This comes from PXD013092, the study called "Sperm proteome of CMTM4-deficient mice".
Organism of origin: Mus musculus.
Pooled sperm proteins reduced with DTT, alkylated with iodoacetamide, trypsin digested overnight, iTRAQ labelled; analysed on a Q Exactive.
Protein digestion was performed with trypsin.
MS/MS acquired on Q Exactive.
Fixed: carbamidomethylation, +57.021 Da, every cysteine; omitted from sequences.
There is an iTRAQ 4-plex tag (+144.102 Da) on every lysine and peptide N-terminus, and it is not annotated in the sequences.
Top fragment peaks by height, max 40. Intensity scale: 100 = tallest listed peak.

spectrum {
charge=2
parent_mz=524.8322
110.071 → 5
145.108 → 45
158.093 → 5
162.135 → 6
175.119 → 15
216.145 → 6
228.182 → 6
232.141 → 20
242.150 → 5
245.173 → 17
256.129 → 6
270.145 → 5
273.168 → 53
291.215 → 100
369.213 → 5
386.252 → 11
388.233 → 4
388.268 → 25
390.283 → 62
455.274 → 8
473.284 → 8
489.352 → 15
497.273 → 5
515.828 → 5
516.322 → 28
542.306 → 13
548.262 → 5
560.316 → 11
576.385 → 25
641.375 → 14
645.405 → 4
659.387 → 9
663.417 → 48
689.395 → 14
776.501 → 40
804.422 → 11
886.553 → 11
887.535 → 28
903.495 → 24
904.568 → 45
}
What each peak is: 145.108 = tag ion, 245.173 = a1, 273.168 = b1, 291.215 = y1, 386.252 = b2, 390.283 = y2, 455.274 = b3-H2O, 473.284 = b3, 489.352 = y3, 515.828 = parent-H2O++, 516.322 = parent-NH3++, 542.306 = b4-H2O, 560.316 = b4, 576.385 = y4, 641.375 = b5-H2O, 645.405 = y5-H2O, 659.387 = b5, 663.417 = y5, 776.501 = y6
Peptide: QLSSVVK
ID confidence: very strong
Mods: only the fixed ones | Formula: C41[13C]6H85N11[15N]2O13 | Share of listed intensity explained: 67% | From protein: sn-1-specific diacylglycerol lipase ABHD11 (Abhd11, Q8K4F5) | Protein's organism: Mus musculus | Residues whose order the peaks leave open: none